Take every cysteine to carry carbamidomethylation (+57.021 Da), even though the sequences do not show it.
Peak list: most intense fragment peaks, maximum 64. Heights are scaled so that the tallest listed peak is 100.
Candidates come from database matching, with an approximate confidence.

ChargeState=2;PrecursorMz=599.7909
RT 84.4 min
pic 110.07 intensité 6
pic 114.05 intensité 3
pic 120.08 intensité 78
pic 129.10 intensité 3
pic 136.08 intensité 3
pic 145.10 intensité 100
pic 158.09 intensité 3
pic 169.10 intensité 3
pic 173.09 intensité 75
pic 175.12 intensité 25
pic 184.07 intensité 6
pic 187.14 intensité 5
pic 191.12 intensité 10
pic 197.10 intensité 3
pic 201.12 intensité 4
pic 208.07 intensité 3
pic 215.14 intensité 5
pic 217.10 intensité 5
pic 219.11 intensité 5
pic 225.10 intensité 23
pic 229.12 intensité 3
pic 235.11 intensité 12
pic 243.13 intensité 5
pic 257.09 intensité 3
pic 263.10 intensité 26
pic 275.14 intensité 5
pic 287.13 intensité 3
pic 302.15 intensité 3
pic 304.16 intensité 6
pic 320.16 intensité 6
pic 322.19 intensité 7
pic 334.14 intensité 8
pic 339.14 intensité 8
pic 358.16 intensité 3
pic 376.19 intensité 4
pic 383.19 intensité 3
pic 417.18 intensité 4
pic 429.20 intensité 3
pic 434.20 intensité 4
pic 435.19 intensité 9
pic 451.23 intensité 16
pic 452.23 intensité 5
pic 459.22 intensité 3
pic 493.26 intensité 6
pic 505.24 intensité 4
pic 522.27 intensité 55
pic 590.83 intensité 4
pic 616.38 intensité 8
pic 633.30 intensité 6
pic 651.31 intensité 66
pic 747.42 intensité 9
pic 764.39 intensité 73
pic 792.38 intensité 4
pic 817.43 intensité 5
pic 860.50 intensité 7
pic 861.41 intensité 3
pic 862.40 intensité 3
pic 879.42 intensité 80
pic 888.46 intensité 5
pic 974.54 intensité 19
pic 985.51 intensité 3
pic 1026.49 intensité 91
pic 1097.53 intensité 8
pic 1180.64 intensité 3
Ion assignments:
| m/z | ion |
|---|---|
| 175.12 | y1 |
| 304.16 | y2 |
| 451.23 | y3 |
| 522.27 | y4 |
| 651.31 | y5 |
| 764.39 | y6 |
| 879.42 | y7 |
| 1026.49 | y8 |
| 1097.53 | y9 |
| 173.09 | b2 |
| 320.16 | b3 |
| 435.19 | b4 |
| 158.09 | y1-NH3 |
| 287.13 | y2-NH3 |
| 434.20 | y3-NH3 |
| 505.24 | y4-NH3 |
| 633.30 | y5-H2O |
| 861.41 | y7-H2O |
| 862.40 | y7-NH3 |
| 302.15 | b3-H2O |
| 417.18 | b4-H2O |
| 145.10 | a2 |
| 191.12 | internal AF-CO |
| 201.12 | internal DL-CO |
| 215.14 | internal LE-CO |
| 219.11 | internal AF |
| 229.12 | internal DL |
| 235.11 | internal FD-CO |
| 243.13 | internal LE |
| 263.10 | internal FD |
| 334.14 | internal AFD |
| 358.16 | internal DLE |
| 376.19 | internal FDL |
| 429.20 | internal DLEA |
| 120.08 | immonium F |
Proposed peptides:
  TAFDLEAFER	very high, 99%
Molecular formula: C54H79N13O18; Monoisotopic mass: 1197.5666 Da; Share of listed intensity explained: 83%; Cleavages seen: 9 of 9; Protein: Translation initiation factor 2, beta subunit (EIF-2beta) (A0A0F7SKF7); Position in protein: 116-125; Neutral mass: 1197.567 Da; Stretches of unproven order: none

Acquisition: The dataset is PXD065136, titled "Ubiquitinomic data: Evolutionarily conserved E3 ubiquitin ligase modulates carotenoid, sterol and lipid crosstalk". Sample from Phaffia rhodozyma. Sample details: strain: CBS 6938; material: cells; time: 12 h culture; extract: K-ε-GG ubiquitin remnant peptide enrichment. Proteins were proteolysed with trypsin. These are HCD spectra acquired on Q Exactive HF-X.